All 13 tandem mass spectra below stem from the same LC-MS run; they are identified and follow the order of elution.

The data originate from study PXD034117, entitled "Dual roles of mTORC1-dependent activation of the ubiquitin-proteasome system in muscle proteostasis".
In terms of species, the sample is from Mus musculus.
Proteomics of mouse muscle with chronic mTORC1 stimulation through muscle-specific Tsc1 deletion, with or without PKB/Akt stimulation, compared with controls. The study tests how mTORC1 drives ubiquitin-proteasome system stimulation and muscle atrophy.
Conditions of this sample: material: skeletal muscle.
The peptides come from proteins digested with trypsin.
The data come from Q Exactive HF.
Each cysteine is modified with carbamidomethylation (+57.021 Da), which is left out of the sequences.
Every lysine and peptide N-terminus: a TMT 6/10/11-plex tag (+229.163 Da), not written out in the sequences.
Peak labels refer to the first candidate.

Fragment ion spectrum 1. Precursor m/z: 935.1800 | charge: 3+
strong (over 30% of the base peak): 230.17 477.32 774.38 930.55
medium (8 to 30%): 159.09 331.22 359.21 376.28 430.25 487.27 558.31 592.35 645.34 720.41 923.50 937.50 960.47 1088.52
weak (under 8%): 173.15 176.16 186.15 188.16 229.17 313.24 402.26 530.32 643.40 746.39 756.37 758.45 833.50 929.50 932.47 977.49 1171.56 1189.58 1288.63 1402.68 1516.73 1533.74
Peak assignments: y1+ at 376.28 | y2+ at 477.32 | y3+ at 592.35 | y4+ at 720.41 | y5+ at 833.50 | y6+ at 930.55 | y9++ at 758.45 | b1+ at 359.21 | b2+ at 430.25 | b3+ at 487.27 | b4+ at 558.31 | b5+ at 645.34 | b6+ at 774.38 | b7+ at 960.47 | b8+ at 1088.52 | b9+ at 1189.58 | b10+ at 1288.63 | b11+ at 1402.68 | b12+ at 1516.73 | b13++ at 937.50 | b6-H2O+ at 756.37 | b9-H2O+ at 1171.56 | a1+ at 331.22 | a2+ at 402.26 | a4+ at 530.32 | a6+ at 746.39 | a7+ at 932.47 | p-NH3+++ at 929.50 | immonium W at 159.09 | whole tag at 230.17
Match: EAGASEWQTVNNKPIQDTK (secure)
Formula: C114[13C]12H202N29[15N]3O39; Calculated monoisotopic mass: 2802.5121 Da; Precursor error: +2.2 ppm; Explained intensity: 90%; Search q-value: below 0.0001

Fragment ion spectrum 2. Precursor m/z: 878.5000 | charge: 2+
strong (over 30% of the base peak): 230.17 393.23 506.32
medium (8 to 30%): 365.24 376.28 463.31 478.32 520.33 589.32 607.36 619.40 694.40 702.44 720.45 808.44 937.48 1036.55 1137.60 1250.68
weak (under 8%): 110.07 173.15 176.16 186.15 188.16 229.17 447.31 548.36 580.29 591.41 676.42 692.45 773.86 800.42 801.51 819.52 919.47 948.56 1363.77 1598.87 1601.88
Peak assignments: y1+ at 376.28 | y2+ at 463.31 | y3+ at 520.33 | y4+ at 607.36 | y5+ at 694.40 | y6+ at 808.44 | y7+ at 937.48 | y8+ at 1036.55 | y9+ at 1137.60 | y10+ at 1250.68 | y11+ at 1363.77 | b1+ at 393.23 | b2+ at 506.32 | b3+ at 619.40 | b4+ at 720.45 | b5+ at 819.52 | b6+ at 948.56 | y7-H2O+ at 919.47 | b4-H2O+ at 702.44 | b5-H2O+ at 801.51 | a1+ at 365.24 | a2+ at 478.32 | a3+ at 591.41 | a4+ at 692.45 | whole tag at 230.17
Match: YILTVENSSGSK (secure)
Formula: C72[13C]8H132N16[15N]2O25; Calculated monoisotopic mass: 1754.9820 Da; Precursor error: +2.0 ppm; Explained intensity: 85%; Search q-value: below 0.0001

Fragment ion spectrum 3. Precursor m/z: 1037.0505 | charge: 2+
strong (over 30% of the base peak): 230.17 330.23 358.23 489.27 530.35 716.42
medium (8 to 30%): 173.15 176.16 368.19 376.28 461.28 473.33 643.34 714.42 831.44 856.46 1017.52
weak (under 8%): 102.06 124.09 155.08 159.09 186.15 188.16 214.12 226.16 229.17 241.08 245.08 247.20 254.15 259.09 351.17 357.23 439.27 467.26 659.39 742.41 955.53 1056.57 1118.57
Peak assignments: y1+ at 376.28 | y2+ at 473.33 | y3+ at 530.35 | y4+ at 659.39 | y5+ at 716.42 | y6+ at 831.44 | y7+ at 1017.52 | y8+ at 1118.57 | b1+ at 358.23 | b2+ at 489.27 | b4+ at 643.34 | b5+ at 742.41 | b6+ at 856.46 | b7+ at 955.53 | b8+ at 1056.57 | a1+ at 330.23 | a2+ at 461.28 | a5+ at 714.42 | internal-PG at 155.08 | internal-VN at 214.12 | internal-PGV at 254.15 | internal-PGVN at 368.19 | internal-PGVNV at 467.26 | immonium E at 102.06 | immonium W at 159.09 | whole tag at 230.17
Match: QMPGVNVTWDGEGPK (secure)
Formula: C86[13C]8H147N21[15N]2O27S; Calculated monoisotopic mass: 2072.0767 Da; Precursor error: +4.7 ppm; Explained intensity: 88%; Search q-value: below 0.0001

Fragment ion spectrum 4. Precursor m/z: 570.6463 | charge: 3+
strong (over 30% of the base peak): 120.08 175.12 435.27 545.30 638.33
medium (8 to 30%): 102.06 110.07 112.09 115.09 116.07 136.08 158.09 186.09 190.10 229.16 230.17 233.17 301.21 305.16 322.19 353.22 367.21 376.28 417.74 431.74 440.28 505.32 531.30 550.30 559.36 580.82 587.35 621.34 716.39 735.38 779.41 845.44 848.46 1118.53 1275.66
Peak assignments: y1+ at 175.12 | y2+ at 322.19 | y3+ at 435.27 | y4+ at 550.30 | y5+ at 621.34 | y6+ at 735.38 | y7+ at 848.46 | b1+ at 301.21 | b2++ at 229.16 | b4++ at 367.21 | b5++ at 431.74 | b7++ at 545.30 | b8++ at 580.82 | b9+ at 1275.66 | b9++ at 638.33 | y1-NH3+ at 158.09 | y2-NH3+ at 305.16 | b2-NH3+ at 440.28 | b3-NH3+ at 587.35 | b4-NH3+ at 716.39 | b5-NH3+ at 845.44 | internal-NA at 186.09 | immonium E at 102.06 | immonium R-NH3 at 112.09 | immonium F at 120.08 | whole tag at 230.17
Match: ARFEELNADLFR (secure)
Formula: C74[13C]4H121N20[15N]O22; Calculated monoisotopic mass: 1708.9100 Da; Precursor error: +4.2 ppm; Explained intensity: 78%; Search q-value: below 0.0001

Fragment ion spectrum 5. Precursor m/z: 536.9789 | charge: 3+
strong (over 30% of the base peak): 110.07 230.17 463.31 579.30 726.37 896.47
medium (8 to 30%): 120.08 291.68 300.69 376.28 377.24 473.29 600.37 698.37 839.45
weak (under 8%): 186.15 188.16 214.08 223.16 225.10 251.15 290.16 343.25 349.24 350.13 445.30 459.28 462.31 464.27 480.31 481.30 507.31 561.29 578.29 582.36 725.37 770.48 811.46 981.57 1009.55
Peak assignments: y1+ at 376.28 | y2+ at 463.31 | y3+ at 600.37 | y3++ at 300.69 | y5+ at 770.48 | b1+ at 377.24 | b2+ at 464.27 | b3+ at 579.30 | b4+ at 726.37 | b5+ at 839.45 | b6+ at 896.47 | b7+ at 1009.55 | y2-H2O+ at 445.30 | y2-H2O++ at 223.16 | y3-H2O+ at 582.36 | y3-H2O++ at 291.68 | b3-H2O+ at 561.29 | a1+ at 349.24 | a4+ at 698.37 | a5+ at 811.46 | a7+ at 981.57 | internal-HS at 225.10 | internal-LH at 251.15 | internal-SDF at 350.13 | immonium H at 110.07 | immonium F at 120.08 | whole tag at 230.17
Match: FSDFLGLHSK (secure)
Formula: C70[13C]8H119N15[15N]2O19; Calculated monoisotopic mass: 1607.9077 Da; Precursor error: +4.4 ppm; Explained intensity: 94%; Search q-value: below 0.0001

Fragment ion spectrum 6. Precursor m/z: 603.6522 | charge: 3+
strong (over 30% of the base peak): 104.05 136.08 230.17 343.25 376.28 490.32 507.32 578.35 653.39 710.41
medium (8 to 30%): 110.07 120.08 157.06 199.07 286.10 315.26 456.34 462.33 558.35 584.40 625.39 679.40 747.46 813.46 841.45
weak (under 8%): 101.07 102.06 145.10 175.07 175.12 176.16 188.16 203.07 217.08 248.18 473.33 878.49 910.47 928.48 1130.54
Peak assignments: y1+ at 376.28 | y2+ at 507.32 | y3+ at 578.35 | y4+ at 679.40 | b1+ at 343.25 | b2+ at 490.32 | b3+ at 653.39 | b4+ at 710.41 | b5+ at 841.45 | b6+ at 928.48 | b8+ at 1130.54 | b6-H2O+ at 910.47 | a1+ at 315.26 | a2+ at 462.33 | a3+ at 625.39 | a5+ at 813.46 | internal-SS-H2O at 157.06 | internal-SS at 175.07 | internal-DT-H2O at 199.07 | internal-SD at 203.07 | internal-DT at 217.08 | immonium M at 104.05 | immonium F at 120.08 | immonium Y at 136.08 | whole tag at 230.17
Match: LFYGMSSDTAMK (secure)
Formula: C75[13C]8H131N15[15N]2O23S2; Calculated monoisotopic mass: 1807.9254 Da; Precursor error: +5.2 ppm; Explained intensity: 86%; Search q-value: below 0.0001

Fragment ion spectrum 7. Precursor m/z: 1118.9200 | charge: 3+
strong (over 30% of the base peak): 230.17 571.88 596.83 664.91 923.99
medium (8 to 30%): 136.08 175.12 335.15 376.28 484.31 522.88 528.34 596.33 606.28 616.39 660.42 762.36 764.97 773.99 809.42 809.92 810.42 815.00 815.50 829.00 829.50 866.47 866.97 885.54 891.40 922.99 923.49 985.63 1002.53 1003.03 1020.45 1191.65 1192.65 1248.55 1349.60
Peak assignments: y1+ at 175.12 | y2+ at 335.15 | y6+ at 762.36 | y7+ at 891.40 | y8+ at 1020.45 | y10+ at 1248.55 | y11+ at 1349.60 | whole tag at 230.17
Match: KKM[+15.9949]ESDLTQLQTEVEEAVQECR (probable)
Formula: C132[13C]12H243N34[15N]3O49S2; Calculated monoisotopic mass: 3353.7415 Da; Precursor error: -1.0 ppm; Explained intensity: 19%; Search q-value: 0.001

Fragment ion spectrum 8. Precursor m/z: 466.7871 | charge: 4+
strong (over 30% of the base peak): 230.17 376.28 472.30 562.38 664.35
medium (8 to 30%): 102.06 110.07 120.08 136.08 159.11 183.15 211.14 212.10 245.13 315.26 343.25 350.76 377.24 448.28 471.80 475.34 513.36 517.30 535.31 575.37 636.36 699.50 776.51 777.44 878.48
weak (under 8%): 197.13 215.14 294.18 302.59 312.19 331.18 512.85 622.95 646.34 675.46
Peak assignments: y1+ at 376.28 | y2+ at 475.34 | y3+ at 562.38 | y4+ at 675.46 | y5+ at 776.51 | b1+ at 377.24 | b2+ at 448.28 | b3+ at 535.31 | b4+ at 664.35 | b5+ at 777.44 | b6+ at 878.48 | b3-H2O+ at 517.30 | b4-H2O+ at 646.34 | a4+ at 636.36 | internal-PI-CO at 183.15 | internal-IT-H2O at 197.13 | internal-PI at 211.14 | internal-IT at 215.14 | internal-ITP-H2O at 294.18 | internal-ITP at 312.19 | immonium E at 102.06 | immonium F at 120.08 | whole tag at 230.17
Match: FASEITPITISVK (secure)
Formula: C81[13C]8H148N16[15N]2O24; Calculated monoisotopic mass: 1863.1123 Da; Precursor error: +3.7 ppm; Explained intensity: 67%; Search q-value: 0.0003

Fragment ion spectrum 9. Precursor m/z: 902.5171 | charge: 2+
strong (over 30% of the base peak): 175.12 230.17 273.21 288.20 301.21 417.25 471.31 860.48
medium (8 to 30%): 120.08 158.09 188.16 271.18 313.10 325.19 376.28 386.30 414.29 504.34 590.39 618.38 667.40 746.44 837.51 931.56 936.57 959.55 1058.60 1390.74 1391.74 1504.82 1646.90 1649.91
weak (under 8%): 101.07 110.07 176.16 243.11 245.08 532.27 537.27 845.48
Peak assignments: y1+ at 175.12 | y2+ at 288.20 | y3+ at 417.25 | y4+ at 532.27 | y7+ at 845.48 | y12+ at 1390.74 | b1+ at 301.21 | b2+ at 414.29 | b3+ at 471.31 | b4+ at 618.38 | b5+ at 746.44 | b6+ at 860.48 | b7+ at 959.55 | y1-NH3+ at 158.09 | y2-NH3+ at 271.18 | a1+ at 273.21 | a2+ at 386.30 | a4+ at 590.39 | a7+ at 931.56 | internal-QN at 243.11 | internal-DE at 245.08 | immonium Q at 101.07 | immonium F at 120.08 | whole tag at 230.17 | y12+ 13C at 1391.74
Match: ALGFQNVVTIDELR (secure)
Formula: C78[13C]4H135N20[15N]O24; Calculated monoisotopic mass: 1803.0093 Da; Precursor error: +5.7 ppm; Explained intensity: 80%; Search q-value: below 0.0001

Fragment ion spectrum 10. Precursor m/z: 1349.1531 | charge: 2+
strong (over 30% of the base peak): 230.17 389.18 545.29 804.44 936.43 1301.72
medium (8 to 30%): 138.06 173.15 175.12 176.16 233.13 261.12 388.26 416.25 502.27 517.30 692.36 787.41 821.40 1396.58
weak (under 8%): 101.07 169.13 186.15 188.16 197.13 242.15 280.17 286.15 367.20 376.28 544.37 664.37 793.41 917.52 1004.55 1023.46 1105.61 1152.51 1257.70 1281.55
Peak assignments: y1+ at 175.12 | y6+ at 804.44 | y7+ at 917.52 | y8+ at 1004.55 | y9+ at 1105.61 | y11+ at 1301.72 | b1+ at 416.25 | b2+ at 545.29 | b3+ at 692.36 | b4+ at 821.40 | b5+ at 936.43 | b6+ at 1023.46 | b7+ at 1152.51 | b8+ at 1281.55 | b9+ at 1396.58 | y2-NH3+ at 286.15 | y6-NH3+ at 787.41 | a1+ at 388.26 | a2+ at 517.30 | a3+ at 664.37 | a4+ at 793.41 | internal-PV-CO at 169.13 | internal-PV at 197.13 | internal-PY-CO at 233.13 | internal-QL at 242.15 | internal-PY at 261.12 | internal-PYQ at 389.18 | internal-IPYQ at 502.27 | immonium Q at 101.07 | whole tag at 230.17
Match: WEFEDSEEDPVTSIPYQLQR (secure)
Formula: C118[13C]4H178N27[15N]O41; Calculated monoisotopic mass: 2696.2809 Da; Precursor error: +4.0 ppm; Explained intensity: 89%; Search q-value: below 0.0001

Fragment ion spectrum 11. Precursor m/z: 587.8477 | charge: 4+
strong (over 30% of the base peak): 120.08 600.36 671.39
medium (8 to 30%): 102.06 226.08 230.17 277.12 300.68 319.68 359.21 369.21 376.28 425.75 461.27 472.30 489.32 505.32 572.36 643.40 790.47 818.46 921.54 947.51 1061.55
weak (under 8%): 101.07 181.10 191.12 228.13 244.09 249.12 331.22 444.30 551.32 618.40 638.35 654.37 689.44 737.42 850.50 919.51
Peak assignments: y1+ at 376.28 | y2+ at 505.32 | y3+ at 618.40 | y4+ at 689.44 | b4+ at 638.35 | b4++ at 319.68 | b5+ at 737.42 | b5++ at 369.21 | b6+ at 850.50 | b6++ at 425.75 | b7+ at 921.54 | b7++ at 461.27 | b9-H2O++ at 551.32 | immonium Q at 101.07 | immonium E at 102.06 | whole tag at 230.17
Match: GHVDVLAPTVQELAALEK (probable)
Formula: C100[13C]8H180N24[15N]2O31; Calculated monoisotopic mass: 2347.3517 Da; Precursor error: +4.3 ppm; Explained intensity: 22%; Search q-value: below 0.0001

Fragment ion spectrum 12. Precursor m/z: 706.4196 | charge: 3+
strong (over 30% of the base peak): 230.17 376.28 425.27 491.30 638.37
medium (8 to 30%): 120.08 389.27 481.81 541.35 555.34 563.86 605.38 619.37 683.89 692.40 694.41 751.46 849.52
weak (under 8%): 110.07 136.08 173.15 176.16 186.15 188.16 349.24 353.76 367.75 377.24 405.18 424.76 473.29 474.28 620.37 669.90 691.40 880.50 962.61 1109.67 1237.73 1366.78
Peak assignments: y1+ at 376.28 | y2+ at 491.30 | y3+ at 638.37 | y4+ at 751.46 | y5+ at 880.50 | b1+ at 377.24 | b2++ at 367.75 | b3+ at 849.52 | b3++ at 425.27 | b4+ at 962.61 | b4++ at 481.81 | b5+ at 1109.67 | b5++ at 555.34 | b6+ at 1237.73 | b6++ at 619.37 | b7+ at 1366.78 | b7++ at 683.89 | y2-H2O+ at 473.29 | y2-NH3+ at 474.28 | y3-H2O+ at 620.37 | a1+ at 349.24 | internal-FQE at 405.18 | immonium F at 120.08 | whole tag at 230.17
Match: FKDIFQEIFDK (secure)
Formula: C93[13C]12H160N17[15N]3O25; Calculated monoisotopic mass: 2116.2177 Da; Precursor error: +9.1 ppm; Explained intensity: 82%; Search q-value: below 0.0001

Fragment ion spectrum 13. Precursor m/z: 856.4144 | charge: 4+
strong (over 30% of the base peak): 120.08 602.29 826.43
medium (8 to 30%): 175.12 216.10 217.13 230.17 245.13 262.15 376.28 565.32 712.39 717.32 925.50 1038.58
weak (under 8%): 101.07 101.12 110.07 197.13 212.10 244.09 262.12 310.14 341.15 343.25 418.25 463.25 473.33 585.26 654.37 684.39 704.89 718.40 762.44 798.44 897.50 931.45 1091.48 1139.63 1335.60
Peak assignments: y1+ at 175.12 | y2+ at 262.15 | y5+ at 602.29 | y6+ at 717.32 | y8+ at 931.45 | y9+ at 1091.48 | y11+ at 1335.60 | b2+ at 418.25 | b3+ at 565.32 | b4+ at 712.39 | b5+ at 826.43 | b6+ at 925.50 | b7+ at 1038.58 | b8+ at 1139.63 | y5-NH3+ at 585.26 | a4+ at 684.39 | a5+ at 798.44 | a6+ at 897.50 | internal-PN at 212.10 | internal-TN at 216.10 | internal-FP-CO at 217.13 | internal-EN at 244.09 | internal-FP at 245.13 | internal-FN at 262.12 | internal-PNE at 341.15 | immonium Q at 101.07 | immonium F at 120.08 | whole tag at 230.17
Match: STFFNVLTNSQASAENFPFCTIDPNESR (secure)
Formula: C147[13C]4H225N38[15N]O50S; Calculated monoisotopic mass: 3421.6088 Da; Precursor error: +5.8 ppm; Explained intensity: 86%; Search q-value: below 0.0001